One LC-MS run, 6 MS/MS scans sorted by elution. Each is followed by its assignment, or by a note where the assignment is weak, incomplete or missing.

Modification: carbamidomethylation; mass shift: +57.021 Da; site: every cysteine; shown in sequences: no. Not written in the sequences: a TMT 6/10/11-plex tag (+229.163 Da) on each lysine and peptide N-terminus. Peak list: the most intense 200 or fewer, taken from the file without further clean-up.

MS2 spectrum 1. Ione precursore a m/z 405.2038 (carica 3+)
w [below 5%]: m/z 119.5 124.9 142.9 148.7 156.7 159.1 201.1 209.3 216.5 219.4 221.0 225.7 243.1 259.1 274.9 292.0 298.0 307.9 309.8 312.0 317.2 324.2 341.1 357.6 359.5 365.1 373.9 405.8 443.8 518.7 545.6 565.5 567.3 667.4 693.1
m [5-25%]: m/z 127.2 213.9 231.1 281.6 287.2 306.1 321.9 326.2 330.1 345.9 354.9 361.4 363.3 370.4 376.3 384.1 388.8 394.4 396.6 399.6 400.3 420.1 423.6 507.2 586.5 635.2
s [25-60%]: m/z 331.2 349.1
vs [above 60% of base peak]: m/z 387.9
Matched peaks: no ion series assigned
Possible sequences: no confident match

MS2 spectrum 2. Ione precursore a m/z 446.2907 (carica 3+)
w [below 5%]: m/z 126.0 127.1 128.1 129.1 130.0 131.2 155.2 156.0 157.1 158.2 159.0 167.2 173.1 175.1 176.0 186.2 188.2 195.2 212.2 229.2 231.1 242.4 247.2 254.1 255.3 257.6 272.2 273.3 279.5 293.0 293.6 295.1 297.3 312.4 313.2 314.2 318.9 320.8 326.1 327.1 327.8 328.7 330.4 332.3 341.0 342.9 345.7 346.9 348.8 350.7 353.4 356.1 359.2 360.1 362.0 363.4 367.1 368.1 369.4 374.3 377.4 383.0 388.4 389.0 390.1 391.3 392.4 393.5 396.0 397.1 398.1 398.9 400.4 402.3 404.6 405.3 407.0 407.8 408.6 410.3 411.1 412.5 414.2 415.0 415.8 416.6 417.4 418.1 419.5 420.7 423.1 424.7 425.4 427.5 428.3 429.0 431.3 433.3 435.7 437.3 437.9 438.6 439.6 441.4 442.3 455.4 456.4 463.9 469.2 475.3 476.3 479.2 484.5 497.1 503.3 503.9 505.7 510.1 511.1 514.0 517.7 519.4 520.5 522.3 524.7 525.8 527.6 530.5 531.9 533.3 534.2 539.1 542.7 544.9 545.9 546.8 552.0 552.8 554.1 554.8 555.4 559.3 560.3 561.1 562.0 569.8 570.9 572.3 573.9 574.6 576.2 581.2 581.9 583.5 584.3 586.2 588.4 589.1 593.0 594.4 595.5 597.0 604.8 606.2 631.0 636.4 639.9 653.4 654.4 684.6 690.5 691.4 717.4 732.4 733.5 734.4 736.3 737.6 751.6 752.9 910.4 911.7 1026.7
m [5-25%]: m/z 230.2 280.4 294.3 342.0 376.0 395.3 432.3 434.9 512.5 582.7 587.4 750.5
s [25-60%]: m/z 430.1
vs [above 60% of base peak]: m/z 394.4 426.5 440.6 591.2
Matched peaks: [(272.2, "y2 +PR"), (750.5, "y6"), (376.0, "y6++"), (587.4, "b1 +K"), (294.3, "b1++"), (455.4, "b4++ +PPQ"), (533.3, "b5++ +R"), (581.9, "b6++ +P"), (157.1, "y1-H2O"), (440.6, "precursor-H2O+++"), (588.4, "b1 iso1"), (751.6, "y6 iso1")]
Possible sequences:
* KPPQRPR, 0.60
* none of these, 0.40

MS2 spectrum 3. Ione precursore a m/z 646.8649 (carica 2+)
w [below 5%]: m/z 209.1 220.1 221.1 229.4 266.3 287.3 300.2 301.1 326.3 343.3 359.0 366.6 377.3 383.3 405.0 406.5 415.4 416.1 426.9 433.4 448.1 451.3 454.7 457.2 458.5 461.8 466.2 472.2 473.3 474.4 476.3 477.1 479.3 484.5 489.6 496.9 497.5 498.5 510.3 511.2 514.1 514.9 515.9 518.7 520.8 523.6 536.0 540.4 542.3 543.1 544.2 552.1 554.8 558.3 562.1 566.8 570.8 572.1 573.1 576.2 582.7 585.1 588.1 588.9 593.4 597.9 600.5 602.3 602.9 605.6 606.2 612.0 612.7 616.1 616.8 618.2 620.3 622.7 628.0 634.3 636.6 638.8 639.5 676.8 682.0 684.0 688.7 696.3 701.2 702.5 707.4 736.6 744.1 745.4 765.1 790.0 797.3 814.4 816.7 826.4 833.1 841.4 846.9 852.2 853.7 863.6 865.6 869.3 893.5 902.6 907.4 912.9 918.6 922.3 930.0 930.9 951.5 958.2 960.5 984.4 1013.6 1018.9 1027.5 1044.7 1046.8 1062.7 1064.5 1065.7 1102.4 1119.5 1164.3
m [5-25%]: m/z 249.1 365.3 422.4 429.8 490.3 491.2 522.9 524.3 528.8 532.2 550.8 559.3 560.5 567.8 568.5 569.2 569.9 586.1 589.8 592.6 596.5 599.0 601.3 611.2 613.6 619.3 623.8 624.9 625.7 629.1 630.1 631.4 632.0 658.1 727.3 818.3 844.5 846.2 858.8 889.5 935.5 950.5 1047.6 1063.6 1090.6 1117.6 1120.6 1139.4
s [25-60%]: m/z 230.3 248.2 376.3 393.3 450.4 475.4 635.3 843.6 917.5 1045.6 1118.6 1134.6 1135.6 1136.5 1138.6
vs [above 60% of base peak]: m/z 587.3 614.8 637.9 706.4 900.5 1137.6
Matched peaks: [(376.3, "y1 +K"), (475.4, "y2 +V"), (635.3, "y3 +C"), (706.4, "y4 +A"), (843.6, "y5 +H"), (900.5, "y6 +G"), (393.3, "b1 +Y"), (450.4, "b2 +G"), (587.3, "b3 +H"), (818.3, "b5 +AC"), (917.5, "b6 +V"), (569.2, "b3-H2O"), (365.3, "a1"), (559.3, "a3"), (422.4, "y5++ or a2"), (637.9, "precursor-H2O++"), (377.3, "y1 iso1"), (451.3, "b2 iso1"), (476.3, "y2 iso1"), (707.4, "y4 iso1"), (844.5, "y5 iso1"), (918.6, "b6 iso1")]
Possible sequences:
* YGHACVK, 0.80
* none of these, 0.20

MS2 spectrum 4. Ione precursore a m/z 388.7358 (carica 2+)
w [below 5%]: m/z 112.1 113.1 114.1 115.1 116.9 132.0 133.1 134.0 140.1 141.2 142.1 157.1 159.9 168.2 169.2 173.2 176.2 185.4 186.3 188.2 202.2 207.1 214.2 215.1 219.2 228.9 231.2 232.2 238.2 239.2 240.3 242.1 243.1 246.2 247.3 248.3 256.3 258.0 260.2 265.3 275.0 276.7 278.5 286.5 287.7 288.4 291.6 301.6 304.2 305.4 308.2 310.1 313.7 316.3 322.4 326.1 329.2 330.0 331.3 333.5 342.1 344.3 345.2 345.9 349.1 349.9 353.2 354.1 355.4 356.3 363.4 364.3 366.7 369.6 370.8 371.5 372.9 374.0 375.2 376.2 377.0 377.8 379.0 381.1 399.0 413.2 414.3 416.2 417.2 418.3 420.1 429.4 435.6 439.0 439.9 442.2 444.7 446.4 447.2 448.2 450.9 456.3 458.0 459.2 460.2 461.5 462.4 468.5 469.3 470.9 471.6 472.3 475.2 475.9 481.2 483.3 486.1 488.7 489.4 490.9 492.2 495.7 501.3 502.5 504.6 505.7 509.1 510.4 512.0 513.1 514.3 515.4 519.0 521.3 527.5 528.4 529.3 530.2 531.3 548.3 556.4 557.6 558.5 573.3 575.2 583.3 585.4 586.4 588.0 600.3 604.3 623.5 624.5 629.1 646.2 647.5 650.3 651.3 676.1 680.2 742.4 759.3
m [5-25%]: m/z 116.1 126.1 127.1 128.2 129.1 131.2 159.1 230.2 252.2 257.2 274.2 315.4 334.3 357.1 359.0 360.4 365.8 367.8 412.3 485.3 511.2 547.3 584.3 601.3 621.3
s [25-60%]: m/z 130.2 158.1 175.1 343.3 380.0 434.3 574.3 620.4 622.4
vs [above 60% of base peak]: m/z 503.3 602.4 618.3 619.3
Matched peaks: no ion series assigned
Possible sequences: not identified

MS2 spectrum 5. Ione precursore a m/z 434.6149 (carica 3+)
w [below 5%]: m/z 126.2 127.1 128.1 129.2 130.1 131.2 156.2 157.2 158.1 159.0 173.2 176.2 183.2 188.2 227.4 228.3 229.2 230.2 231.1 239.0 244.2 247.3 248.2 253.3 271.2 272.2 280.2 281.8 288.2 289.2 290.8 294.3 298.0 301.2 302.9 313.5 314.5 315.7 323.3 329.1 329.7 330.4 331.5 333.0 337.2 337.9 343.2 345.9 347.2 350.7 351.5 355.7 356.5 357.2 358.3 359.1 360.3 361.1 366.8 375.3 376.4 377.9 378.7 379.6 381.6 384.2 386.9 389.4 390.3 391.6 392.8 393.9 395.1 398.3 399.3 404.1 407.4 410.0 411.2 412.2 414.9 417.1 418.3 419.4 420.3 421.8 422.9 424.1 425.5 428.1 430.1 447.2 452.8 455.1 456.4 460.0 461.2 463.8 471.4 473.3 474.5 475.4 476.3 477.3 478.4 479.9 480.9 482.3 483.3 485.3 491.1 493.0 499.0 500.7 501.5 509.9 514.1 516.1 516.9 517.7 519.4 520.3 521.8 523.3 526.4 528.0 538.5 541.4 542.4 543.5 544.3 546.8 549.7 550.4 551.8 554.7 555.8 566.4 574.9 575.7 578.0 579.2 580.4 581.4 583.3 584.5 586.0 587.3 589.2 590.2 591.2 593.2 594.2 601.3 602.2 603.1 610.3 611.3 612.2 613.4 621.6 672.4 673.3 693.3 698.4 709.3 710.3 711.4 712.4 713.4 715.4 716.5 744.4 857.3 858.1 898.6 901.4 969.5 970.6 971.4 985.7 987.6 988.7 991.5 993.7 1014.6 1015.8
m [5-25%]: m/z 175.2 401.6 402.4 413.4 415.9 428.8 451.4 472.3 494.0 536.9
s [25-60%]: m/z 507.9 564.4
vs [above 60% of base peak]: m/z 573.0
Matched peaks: [(175.2, "y1 +R"), (451.4, "b4++"), (507.9, "b5++ +L"), (564.4, "b6++ +L"), (158.1, "y1-NH3"), (428.8, "precursor-H2O+++")]
Possible sequences:
* KQEGLLR, 0.35
* KENIALR, 0.30
* KLEQGLR, 0.20
* none of these, 0.15
Another sequence also explains some of the peaks.

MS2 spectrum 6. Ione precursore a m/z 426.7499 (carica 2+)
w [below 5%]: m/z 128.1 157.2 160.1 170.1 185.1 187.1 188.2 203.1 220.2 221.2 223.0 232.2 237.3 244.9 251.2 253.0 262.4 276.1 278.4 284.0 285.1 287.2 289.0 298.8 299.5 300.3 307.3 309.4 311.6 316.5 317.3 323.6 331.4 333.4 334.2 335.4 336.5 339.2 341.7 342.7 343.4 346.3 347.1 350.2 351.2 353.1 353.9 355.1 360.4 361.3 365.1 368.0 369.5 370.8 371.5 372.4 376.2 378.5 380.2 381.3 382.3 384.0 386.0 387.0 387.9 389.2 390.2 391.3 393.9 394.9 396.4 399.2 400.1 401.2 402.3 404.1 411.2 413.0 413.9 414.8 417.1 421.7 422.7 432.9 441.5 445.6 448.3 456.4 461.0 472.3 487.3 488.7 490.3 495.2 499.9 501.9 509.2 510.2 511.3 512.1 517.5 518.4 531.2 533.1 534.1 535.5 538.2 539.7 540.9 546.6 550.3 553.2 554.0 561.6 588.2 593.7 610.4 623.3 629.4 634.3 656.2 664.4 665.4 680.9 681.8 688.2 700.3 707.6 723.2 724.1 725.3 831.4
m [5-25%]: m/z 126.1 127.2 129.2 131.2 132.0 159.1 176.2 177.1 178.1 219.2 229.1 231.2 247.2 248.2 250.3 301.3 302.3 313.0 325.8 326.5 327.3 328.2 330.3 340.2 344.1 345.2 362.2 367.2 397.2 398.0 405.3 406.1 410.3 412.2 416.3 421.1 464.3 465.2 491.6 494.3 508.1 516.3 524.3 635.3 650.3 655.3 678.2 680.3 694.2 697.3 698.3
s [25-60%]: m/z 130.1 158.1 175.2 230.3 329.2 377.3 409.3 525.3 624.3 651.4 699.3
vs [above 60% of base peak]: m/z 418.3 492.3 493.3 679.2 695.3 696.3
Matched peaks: no ion series assigned
Possible sequences: no reliable match

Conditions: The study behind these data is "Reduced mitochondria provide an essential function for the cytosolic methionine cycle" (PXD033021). Origin (species): Paratrimastix pyriformis. Enzyme: trypsin. Instrument: Orbitrap Fusion, CID. Expect fragment mass errors of up to 0.5 m/z.